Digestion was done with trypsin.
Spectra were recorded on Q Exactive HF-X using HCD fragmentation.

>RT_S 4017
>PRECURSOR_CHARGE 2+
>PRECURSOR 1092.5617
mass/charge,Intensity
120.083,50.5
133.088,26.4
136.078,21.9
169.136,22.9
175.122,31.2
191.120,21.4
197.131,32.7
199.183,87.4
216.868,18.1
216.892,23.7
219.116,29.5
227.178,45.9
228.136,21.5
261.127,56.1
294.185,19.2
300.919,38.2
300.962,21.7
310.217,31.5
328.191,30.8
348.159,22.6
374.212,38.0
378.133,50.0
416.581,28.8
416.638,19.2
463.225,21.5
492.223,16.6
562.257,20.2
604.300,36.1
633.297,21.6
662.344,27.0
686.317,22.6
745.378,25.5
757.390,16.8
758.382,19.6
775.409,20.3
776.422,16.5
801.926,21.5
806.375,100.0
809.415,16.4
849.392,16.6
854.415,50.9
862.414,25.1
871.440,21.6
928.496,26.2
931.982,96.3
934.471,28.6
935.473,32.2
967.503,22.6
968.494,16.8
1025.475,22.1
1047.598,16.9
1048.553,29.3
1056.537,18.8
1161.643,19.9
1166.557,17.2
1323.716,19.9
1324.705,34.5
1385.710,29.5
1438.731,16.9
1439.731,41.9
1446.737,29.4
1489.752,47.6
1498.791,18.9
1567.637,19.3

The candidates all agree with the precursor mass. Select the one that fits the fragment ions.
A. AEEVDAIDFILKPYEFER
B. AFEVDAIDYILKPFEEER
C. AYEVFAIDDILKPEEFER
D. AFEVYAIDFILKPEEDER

B

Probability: 99%
Assignments: y6 = 806.38, b16-H2O(2+) = 931.98, Imm-F = 120.08, y7 13C = 935.47, y1 = 175.12, b2 = 219.12, y7 = 934.47, y10(2+) = 662.34, b3 = 348.16, Imm-Y = 136.08, b6 = 633.30, internal AIDY = 463.23, a2 = 191.12, b5 = 562.26, y10 = 1323.72, y11 = 1438.73, y12(2+) = 776.42